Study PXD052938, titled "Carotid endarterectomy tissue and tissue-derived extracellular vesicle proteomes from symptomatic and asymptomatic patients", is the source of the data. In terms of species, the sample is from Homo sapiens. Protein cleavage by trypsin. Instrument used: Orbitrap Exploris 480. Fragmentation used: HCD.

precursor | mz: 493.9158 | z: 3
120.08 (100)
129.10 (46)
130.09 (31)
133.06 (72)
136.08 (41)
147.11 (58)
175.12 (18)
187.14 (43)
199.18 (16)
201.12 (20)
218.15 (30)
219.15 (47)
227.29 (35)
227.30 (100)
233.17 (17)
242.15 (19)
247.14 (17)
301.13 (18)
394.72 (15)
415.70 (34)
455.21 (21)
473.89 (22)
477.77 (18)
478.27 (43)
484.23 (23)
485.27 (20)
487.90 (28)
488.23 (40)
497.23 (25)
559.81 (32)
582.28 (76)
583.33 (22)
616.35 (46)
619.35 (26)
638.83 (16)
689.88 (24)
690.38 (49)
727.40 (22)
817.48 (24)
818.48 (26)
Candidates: {"HQAQIDHYLGLAN": 0.65}
Neutral mass: 1478.726 Da
What each peak is:
mz,ion
133.06,y1
136.08,Y immonium
242.15,int. GLA
415.70,b7++
488.23,b8-H2O++
497.23,b8++
582.28,b10++
638.83,b11++